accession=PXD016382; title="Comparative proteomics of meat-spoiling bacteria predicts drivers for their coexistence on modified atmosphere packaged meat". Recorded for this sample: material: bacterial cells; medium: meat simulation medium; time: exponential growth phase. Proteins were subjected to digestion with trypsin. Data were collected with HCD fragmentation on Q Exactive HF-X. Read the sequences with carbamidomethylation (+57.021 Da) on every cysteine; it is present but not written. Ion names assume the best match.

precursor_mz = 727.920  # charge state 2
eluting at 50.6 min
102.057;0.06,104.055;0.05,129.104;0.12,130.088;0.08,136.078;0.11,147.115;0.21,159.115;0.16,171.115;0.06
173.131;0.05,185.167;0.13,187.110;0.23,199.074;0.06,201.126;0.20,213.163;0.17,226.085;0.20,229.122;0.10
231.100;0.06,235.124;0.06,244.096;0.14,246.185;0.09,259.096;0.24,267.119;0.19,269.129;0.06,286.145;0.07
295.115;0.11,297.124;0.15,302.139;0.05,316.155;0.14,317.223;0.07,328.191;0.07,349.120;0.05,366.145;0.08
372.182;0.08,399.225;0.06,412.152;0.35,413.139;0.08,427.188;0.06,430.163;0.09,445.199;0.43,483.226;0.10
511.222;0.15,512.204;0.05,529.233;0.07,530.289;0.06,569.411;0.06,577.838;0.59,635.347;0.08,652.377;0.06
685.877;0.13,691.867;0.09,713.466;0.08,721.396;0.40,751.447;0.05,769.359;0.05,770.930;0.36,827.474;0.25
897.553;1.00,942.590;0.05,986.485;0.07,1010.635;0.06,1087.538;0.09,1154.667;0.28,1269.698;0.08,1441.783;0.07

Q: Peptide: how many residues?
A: Peptide length = 14 residues.

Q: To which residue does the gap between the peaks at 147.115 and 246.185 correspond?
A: Observed 99.070, residue mass 99.068, matched to valine (V).

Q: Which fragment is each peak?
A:
  147.115 y1
  246.185 y2
  713.466 y7
  897.553 y9
  1010.635 y10
  187.110 b2
  316.155 b3
  445.199 b4
  129.104 y1-18
  130.088 y1-17
  427.188 b4-18
  159.115 a2
  372.182 int EEI
  102.057 imm E

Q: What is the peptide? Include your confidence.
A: SVEEIPSPVTGIVK, probability 99%
Likely co-fragmented peptide: ENADVLVATDPDADRLGIAVK, 3+, precursor 728.06. Ions: b2 244.096, y3 317.223, b4 430.163, b5 529.233, y9 942.590, y11 1154.667, y12 1269.698, y14 1441.783